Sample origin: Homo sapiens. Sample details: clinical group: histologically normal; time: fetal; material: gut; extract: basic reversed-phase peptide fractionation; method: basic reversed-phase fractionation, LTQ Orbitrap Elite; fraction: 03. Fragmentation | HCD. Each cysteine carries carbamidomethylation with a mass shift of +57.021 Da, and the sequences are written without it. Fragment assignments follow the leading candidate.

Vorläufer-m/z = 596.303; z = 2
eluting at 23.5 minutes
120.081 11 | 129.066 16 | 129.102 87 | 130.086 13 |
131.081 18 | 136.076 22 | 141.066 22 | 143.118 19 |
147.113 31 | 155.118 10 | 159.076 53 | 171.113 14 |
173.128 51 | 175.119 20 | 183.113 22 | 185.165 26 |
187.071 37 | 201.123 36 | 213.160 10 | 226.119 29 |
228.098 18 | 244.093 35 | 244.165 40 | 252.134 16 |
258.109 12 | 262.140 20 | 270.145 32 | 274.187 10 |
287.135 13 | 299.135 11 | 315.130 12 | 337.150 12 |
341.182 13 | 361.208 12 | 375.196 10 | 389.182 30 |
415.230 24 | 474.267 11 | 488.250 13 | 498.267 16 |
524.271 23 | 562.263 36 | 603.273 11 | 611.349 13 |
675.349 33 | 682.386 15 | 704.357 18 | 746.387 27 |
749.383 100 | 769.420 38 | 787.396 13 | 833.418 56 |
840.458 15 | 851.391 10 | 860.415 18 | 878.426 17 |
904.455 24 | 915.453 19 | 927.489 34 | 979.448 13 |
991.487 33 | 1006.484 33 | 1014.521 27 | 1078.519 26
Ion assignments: 147.113 y1 +K, 244.165 y2 +P, 415.230 y4 +GN, 562.263 y5 +M(ox), 675.349 y6 +I, 746.387 y7 +A, 833.418 y8 +S, 904.455 y9 +A, 991.487 y10 +S, 1078.519 y11 +S, 201.123 b2 +LS, 129.102 y1-H2O, 130.086 y1-NH3, 498.267 y5-CH4SO, 611.349 y6-CH4SO, 682.386 y7-CH4SO, 769.420 y8-CH4SO, 840.458 y9-CH4SO, 927.489 y10-CH4SO, 1014.521 y11-CH4SO, 183.113 b2-H2O, 270.145 b3-H2O, 341.182 b4-H2O, 173.128 a2, 389.182 internal AIM(ox)G
Sequence: LSSASAIM(ox)GNPK
Probability: 99%
PTMs: oxidation on M8 | Chemical formula: C49H86N14O18S | Calculated mass: 1190.5965 Da | Explained intensity: 50% | Bonds covered: 10 of 11 | Measured neutral mass: 1190.591 Da | Residues the ladder does not order: G9-N10